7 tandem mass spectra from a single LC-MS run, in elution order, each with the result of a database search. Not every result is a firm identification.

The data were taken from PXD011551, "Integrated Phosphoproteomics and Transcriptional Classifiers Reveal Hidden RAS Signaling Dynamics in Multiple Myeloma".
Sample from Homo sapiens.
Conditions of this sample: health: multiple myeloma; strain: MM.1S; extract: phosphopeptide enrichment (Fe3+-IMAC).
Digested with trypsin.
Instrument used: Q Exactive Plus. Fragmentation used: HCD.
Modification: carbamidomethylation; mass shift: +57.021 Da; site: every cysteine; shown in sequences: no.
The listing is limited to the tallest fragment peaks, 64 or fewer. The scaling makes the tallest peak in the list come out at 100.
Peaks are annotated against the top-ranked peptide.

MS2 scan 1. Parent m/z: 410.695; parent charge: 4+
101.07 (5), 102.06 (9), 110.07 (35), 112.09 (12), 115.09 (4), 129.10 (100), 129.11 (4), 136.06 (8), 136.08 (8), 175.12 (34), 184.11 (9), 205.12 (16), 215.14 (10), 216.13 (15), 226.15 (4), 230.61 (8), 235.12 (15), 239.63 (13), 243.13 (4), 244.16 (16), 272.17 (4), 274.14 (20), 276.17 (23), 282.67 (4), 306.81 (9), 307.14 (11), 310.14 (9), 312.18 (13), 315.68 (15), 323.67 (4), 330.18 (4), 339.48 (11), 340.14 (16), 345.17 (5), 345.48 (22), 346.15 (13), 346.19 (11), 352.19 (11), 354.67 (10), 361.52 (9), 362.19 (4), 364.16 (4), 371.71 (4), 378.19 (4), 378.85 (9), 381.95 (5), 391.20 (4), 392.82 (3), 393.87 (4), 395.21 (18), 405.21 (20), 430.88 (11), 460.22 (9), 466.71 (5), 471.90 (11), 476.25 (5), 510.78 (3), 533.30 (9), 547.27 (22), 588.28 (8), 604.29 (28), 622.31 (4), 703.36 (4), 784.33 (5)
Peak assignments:
| m/z | ion |
|---|---|
| 175.12 | y1 |
| 312.18 | y2 |
| 205.12 | y3++ |
| 466.71 | y8++ |
| 216.13 | b2 |
| 345.17 | b3 |
| 354.67 | b6++ |
| 239.63 | y4-H3PO4++ |
| 622.31 | y6-H3PO4 |
| 102.06 | E immonium |
| 110.07 | H immonium |
| 112.09 | R-NH3 immonium |
Ranking:
  SKEPHELVGSS[Phospho]PHR	90%
  SKEPHELVGS[Phospho]SPHR	5%
Source protein: GON-4-like protein (GON4L, Q3T8J9) | Observed mass: 1638.751 Da | Order taken from the database: S1-K2, P4-E6, L7-S11

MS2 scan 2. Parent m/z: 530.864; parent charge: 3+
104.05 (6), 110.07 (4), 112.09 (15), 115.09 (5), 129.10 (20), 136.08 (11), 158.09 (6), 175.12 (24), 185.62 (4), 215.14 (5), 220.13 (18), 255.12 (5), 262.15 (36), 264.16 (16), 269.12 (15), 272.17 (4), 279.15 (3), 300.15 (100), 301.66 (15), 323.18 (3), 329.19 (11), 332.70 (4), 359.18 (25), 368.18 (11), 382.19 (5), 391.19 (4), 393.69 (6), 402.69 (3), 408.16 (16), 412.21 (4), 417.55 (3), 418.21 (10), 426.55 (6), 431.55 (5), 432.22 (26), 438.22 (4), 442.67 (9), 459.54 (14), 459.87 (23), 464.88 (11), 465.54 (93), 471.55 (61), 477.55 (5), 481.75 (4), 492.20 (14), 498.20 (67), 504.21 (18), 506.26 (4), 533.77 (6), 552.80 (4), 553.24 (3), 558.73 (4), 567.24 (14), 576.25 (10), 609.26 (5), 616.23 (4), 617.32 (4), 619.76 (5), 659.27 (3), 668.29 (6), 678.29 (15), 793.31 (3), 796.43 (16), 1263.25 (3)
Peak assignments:
| m/z | ion |
|---|---|
| 175.12 | y1 |
| 262.15 | y2 |
| 391.19 | y3 |
| 609.26 | y5 |
| 185.62 | b3++ |
| 269.12 | b4++ |
| 408.16 | b6++ |
| 158.09 | y1-NH3 |
| 678.29 | y6-H3PO4 |
| 793.31 | y7-H3PO4 |
| 220.13 | b4-H3PO4++ |
| 301.66 | b5-H3PO4++ |
| 359.18 | b6-H3PO4++ |
| 442.67 | b7-H3PO4++ |
| 616.23 | b10-H3PO4++ |
| 498.20 | prec-H3PO4+++ |
| 104.05 | M immonium |
| 112.09 | R-NH3 immonium |
| 136.08 | Y immonium |
Ranking:
  RGRS[Phospho]YDS[Phospho]SMESR	98%
Source protein: Pre-mRNA-splicing factor CWC22 homolog (CWC22, Q9HCG8) | Observed mass: 1589.570 Da | Order taken from the database: R1-R3, Y5-D6, S8-M9

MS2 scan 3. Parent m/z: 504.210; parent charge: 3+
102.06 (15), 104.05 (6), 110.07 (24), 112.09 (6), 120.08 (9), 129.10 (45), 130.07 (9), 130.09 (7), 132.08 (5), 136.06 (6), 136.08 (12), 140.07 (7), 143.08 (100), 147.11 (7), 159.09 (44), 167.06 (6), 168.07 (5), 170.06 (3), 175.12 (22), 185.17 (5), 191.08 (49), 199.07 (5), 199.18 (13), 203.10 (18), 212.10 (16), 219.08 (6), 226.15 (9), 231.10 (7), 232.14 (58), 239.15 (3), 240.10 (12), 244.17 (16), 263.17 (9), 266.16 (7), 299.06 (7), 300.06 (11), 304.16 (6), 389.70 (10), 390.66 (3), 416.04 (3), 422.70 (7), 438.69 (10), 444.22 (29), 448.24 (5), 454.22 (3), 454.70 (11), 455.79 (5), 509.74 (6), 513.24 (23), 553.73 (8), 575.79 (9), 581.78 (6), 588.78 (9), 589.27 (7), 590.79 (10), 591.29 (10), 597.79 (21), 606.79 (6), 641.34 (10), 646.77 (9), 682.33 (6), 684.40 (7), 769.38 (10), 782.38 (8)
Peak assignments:
| m/z | ion |
|---|---|
| 175.12 | y1 |
| 232.14 | y2 |
| 444.22 | y4 |
| 438.69 | y7++ |
| 553.73 | y9++ |
| 646.77 | y10++ |
| 219.08 | b2 |
| 513.24 | y5-H3PO4 |
| 641.34 | y6-H3PO4 |
| 389.70 | y7-H3PO4++ |
| 454.22 | y8-H3PO4++ |
| 597.79 | y10-H3PO4++ |
| 191.08 | a2 |
| 102.06 | E immonium |
| 104.05 | M immonium |
| 110.07 | H immonium |
| 112.09 | R-NH3 immonium |
| 159.09 | W immonium |
Ranking:
  SMWTEHKS[Phospho]PDGR	99%
Source protein: Pre-mRNA-processing factor 40 homolog A (PRPF40A, O75400) | Observed mass: 1509.608 Da | Order taken from the database: S1-M2, T4-E5, H6-S8, P9-D10

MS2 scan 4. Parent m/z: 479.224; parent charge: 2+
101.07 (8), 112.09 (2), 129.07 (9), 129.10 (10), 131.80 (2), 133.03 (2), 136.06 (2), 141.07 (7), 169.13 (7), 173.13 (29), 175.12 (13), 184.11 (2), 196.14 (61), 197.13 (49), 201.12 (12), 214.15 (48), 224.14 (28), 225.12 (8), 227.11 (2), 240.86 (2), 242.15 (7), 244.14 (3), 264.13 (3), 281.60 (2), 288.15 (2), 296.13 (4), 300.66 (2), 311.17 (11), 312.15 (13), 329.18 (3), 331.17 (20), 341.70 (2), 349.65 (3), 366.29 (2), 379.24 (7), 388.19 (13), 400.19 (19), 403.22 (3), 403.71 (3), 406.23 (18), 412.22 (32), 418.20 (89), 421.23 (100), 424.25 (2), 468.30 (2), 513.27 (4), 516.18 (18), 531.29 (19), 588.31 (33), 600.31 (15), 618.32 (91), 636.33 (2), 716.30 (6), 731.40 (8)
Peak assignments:
| m/z | ion |
|---|---|
| 175.12 | y1 |
| 516.18 | y4 |
| 716.30 | y6 |
| 242.15 | b2 |
| 329.18 | b3 |
| 244.14 | y2-H3PO4 |
| 331.17 | y3-H3PO4 |
| 418.20 | y4-H3PO4 |
| 531.29 | y5-H3PO4 |
| 618.32 | y6-H3PO4 |
| 349.65 | y6-H2O++ |
| 731.40 | y7-H3PO4 |
| 224.14 | b2-H2O |
| 225.12 | b2-NH3 |
| 311.17 | b3-H2O |
| 312.15 | b3-NH3 |
| 424.25 | b4-H2O |
| 101.07 | a1 |
| 214.15 | a2 |
| 173.13 | internal-LS-CO |
| 201.12 | internal-LS |
| 288.15 | internal-SLS |
| 112.09 | R-NH3 immonium |
Ranking:
  QLSLSSS[Phospho]R	75%
  QLSLSS[Phospho]SR	20%
Source protein: LIM domain-containing protein 1 (LIMD1, Q9UGP4) | Observed mass: 956.433 Da

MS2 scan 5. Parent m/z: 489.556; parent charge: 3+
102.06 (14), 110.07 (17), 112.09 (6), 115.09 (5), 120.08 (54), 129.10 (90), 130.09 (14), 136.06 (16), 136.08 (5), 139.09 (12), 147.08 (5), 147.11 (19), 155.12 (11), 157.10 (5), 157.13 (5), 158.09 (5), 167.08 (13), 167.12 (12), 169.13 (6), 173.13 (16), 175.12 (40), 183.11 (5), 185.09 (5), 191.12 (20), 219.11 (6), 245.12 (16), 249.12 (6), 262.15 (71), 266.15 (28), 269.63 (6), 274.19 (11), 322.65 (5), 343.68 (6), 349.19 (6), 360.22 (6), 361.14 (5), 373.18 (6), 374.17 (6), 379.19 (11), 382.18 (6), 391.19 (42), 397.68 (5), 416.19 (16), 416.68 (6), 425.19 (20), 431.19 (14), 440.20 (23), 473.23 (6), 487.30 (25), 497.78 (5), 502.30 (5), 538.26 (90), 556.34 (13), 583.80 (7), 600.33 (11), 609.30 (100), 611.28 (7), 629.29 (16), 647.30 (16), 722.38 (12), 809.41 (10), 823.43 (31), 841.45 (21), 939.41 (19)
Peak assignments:
| m/z | ion |
|---|---|
| 175.12 | y1 |
| 262.15 | y2 |
| 391.19 | y3 |
| 538.26 | y4 |
| 269.63 | y4++ |
| 609.30 | y5 |
| 722.38 | y6 |
| 809.41 | y7 |
| 158.09 | y1-NH3 |
| 245.12 | y2-NH3 |
| 373.18 | y3-H2O |
| 374.17 | y3-NH3 |
| 647.30 | b7-H3PO4 |
| 147.08 | a2 |
| 191.12 | internal-AF-CO |
| 219.11 | internal-AF |
| 102.06 | E immonium |
| 112.09 | R-NH3 immonium |
| 120.08 | F immonium |
Ranking:
  SSKS[Phospho]STSLAFESR	25%
  SSKSS[Phospho]TSLAFESR	20%
  SS[Phospho]KSSTSLAFESR	20%
  S[Phospho]SKSSTSLAFESR	20%
Source protein: Cytospin-B (SPECC1, Q5M775) | Observed mass: 1465.646 Da

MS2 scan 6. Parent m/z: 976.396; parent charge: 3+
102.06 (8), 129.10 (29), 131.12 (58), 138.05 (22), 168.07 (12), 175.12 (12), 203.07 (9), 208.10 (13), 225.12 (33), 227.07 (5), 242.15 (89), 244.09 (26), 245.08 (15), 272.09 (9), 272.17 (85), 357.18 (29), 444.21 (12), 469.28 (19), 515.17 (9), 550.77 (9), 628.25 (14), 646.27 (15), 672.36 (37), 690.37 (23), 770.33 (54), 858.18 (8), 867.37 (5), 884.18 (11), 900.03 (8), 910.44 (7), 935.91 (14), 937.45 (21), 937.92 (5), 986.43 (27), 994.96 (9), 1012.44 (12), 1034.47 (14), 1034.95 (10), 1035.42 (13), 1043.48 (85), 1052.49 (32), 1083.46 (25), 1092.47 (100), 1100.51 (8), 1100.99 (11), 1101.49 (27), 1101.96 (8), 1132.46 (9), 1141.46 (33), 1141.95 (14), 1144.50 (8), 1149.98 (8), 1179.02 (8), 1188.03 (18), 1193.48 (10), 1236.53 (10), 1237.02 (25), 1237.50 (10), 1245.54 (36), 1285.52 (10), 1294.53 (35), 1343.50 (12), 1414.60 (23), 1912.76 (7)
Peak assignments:
| m/z | ion |
|---|---|
| 175.12 | y1 |
| 272.17 | y2 |
| 770.33 | y6 |
| 1035.42 | y18++ |
| 1141.46 | y20++ |
| 242.15 | b2 |
| 357.18 | b3 |
| 444.21 | b4 |
| 646.27 | b6 |
| 672.36 | y6-H3PO4 |
| 935.91 | y17-H3PO4++ |
| 986.43 | y18-H3PO4++ |
| 1092.47 | y20-H3PO4++ |
| 1132.46 | y20-H2O++ |
| 1149.98 | y21-H3PO4++ |
| 1237.02 | y23-H3PO4++ |
| 1294.53 | y24-H3PO4++ |
| 225.12 | b2-NH3 |
| 628.25 | b6-H2O |
| 203.07 | internal-DS |
| 244.09 | internal-QD |
| 102.06 | E immonium |
Ranking:
  LQDSSDPDTGSEEEGSSRLS[Phospho]PPHS[Phospho]PR	70%
  LQDSSDPDTGSEEEGSS[Phospho]RLSPPHS[Phospho]PR	10%
  LQDSSDPDTGSEEEGS[Phospho]SRLSPPHS[Phospho]PR	5%
  LQDSSDPDTGS[Phospho]EEEGSSRLSPPHS[Phospho]PR	5%
Source protein: Rho guanine nucleotide exchange factor 2 (ARHGEF2, Q92974) | Observed mass: 2926.166 Da

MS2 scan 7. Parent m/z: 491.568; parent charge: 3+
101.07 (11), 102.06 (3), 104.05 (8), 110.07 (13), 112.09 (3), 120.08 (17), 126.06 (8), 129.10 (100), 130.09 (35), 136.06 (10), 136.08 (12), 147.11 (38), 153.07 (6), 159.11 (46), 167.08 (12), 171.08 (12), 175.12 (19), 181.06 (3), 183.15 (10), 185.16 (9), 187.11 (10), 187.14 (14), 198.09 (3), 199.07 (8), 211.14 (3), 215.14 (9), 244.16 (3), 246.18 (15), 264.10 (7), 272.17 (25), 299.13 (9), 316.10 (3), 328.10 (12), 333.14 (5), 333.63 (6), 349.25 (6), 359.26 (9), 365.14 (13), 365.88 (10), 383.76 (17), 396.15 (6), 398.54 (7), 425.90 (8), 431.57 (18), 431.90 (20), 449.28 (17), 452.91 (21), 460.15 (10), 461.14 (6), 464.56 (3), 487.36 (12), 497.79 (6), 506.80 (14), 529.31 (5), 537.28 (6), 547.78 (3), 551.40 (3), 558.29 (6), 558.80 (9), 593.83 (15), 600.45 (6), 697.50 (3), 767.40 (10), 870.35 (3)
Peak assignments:
| m/z | ion |
|---|---|
| 147.11 | y1 |
| 246.18 | y2 |
| 359.26 | y3 |
| 487.36 | y4 |
| 600.45 | y5 |
| 697.50 | y6 |
| 349.25 | y6++ |
| 129.10 | y1-H2O |
| 130.09 | y1-NH3 |
| 383.76 | y7-H3PO4++ |
| 449.28 | y8-H3PO4++ |
| 506.80 | y9-H3PO4++ |
| 198.09 | b2-H2O |
| 199.07 | b2-NH3 |
| 299.13 | b3-CH4SO |
| 460.15 | b4-H2O |
| 461.14 | b4-NH3 |
| 101.07 | a1 |
| 104.05 | M immonium |
Ranking:
  QSM[Oxidation]DMS[Phospho]PIKIVK	99%
Source protein: ATP-dependent RNA helicase DHX8 (DHX8, Q14562) | Observed mass: 1471.682 Da | Order taken from the database: Q1-S6